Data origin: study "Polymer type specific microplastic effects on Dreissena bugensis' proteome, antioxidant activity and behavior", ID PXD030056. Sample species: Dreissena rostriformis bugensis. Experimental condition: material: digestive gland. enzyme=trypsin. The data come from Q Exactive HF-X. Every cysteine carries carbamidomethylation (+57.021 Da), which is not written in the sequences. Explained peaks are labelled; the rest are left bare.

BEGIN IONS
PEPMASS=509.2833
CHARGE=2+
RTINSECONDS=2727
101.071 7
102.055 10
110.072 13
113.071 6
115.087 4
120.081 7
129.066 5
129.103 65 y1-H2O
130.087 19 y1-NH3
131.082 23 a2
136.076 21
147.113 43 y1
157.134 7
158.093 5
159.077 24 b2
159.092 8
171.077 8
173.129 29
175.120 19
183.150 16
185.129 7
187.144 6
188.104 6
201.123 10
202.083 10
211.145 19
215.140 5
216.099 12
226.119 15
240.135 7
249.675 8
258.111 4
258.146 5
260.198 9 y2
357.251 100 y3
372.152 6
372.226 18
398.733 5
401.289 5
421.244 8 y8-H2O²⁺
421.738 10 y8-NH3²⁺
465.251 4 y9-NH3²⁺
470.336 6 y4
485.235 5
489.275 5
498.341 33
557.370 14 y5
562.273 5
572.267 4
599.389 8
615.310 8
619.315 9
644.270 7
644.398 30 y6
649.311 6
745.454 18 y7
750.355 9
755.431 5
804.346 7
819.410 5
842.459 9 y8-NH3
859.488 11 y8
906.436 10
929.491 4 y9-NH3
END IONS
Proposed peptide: ASNTSSIPIK (firm, 99%)
Mods: none
Elemental formula: C43H76N12O16
Theoretical neutral mass: 1016.5502 Da
Precursor error: +1.8 ppm
Explained intensity: 48%
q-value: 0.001
Peptide ends: one end was not made by the enzyme